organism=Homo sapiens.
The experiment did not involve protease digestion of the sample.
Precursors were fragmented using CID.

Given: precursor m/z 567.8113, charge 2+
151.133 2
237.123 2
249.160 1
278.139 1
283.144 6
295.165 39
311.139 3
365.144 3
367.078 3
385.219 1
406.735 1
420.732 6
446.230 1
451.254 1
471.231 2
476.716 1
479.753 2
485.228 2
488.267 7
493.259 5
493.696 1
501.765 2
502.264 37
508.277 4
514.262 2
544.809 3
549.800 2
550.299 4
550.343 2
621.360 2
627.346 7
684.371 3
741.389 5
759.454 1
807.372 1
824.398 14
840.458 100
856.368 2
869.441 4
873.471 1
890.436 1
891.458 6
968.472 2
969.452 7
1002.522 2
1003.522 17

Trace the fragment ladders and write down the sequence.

Precursor: m/z 567.8113; charge: 2+; neutral mass: 1133.608 Da.

y-ion ladder, read starting at the C-terminus, from H2O plus a proton (19.018):
y2 295.165: +276.147 = tentatively L/I + Y, order unknown
y(n) 451.254: +156.089 = tentatively R, or G + V, order unknown
y(n) 508.277: +57.023 = G
y(n) 621.360: +113.083 = L/I
From the last y ion to the whole peptide (MH+): 513.26 = a gap (residues unknown)

b ions: N-terminus first, starting mass one proton (1.007):
b(n) 385.219: +384.212 = a gap (residues unknown)
b(n) 514.262: +129.043 = E
b(n) 627.346: +113.084 = L/I
b(n) 684.371: +57.025 = G
b(n) 741.389: +57.018 = G
b(n) 840.458: +99.069 = V
b(n) 1003.522: +163.064 = Y
What is left from the last b ion to MH+ less water: 113.08 = L/I

These steps get as far as {384.212}ELGGVYL, leaving the gaps open. L = Leu or Ile.

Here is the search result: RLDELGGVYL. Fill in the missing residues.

- RLD: calculated 384.212, observed 384.212
The peptide's calculated mass is 1133.608 Da.

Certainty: 0.99
Peak labels: [(295.165, "y2"), (385.219, "b3"), (420.732, "b8²⁺"), (451.254, "y4"), (493.259, "b9-H2O²⁺"), (502.264, "b9²⁺"), (508.277, "y5"), (514.262, "b4"), (621.360, "y6"), (627.346, "b5"), (684.371, "b6"), (741.389, "b7"), (840.458, "b8"), (1003.522, "b9")]